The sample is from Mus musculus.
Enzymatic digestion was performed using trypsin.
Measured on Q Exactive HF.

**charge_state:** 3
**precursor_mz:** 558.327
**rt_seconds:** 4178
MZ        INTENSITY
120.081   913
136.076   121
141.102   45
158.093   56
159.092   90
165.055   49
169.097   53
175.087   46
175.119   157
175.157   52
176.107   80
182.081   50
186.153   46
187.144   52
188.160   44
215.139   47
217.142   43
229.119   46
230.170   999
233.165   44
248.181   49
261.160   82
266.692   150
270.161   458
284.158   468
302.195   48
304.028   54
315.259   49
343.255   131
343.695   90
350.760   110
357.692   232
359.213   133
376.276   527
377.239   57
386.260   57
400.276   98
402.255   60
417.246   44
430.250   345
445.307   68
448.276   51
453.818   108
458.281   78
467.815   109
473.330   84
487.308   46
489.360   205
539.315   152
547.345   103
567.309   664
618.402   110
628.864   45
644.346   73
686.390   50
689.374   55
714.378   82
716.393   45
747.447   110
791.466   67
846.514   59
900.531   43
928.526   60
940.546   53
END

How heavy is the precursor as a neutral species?
The calculation (m/z − 1.00728) × 3 returns 1671.959 Da.

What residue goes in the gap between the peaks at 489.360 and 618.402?
Measured gap 129.042 versus residue mass 129.043: a match to glutamate (E).

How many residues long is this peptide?
Residues: 10.

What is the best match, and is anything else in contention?
  [TMT6plex]-EAHFLVEELK[TMT6plex], confident, 99%

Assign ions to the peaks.
230.170 → whole tag
120.081 → imm. F
567.309 → b3
376.276 → y1
284.158 → b3²⁺
430.250 → b2
357.692 → b4²⁺
489.360 → y2
539.315 → a3
359.213 → b1
747.447 → y4
618.402 → y3
714.378 → b4
261.160 → internal FL
402.255 → a2
846.514 → y5
229.119 → internal VE
233.165 → internal FL-CO

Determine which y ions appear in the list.
y1, y2, y3, y4 and y5.

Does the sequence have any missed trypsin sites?
No missed cleavages.

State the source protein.
Cytochrome P450 2E1 (Cyp2e1, Q05421), residues 150 to 159.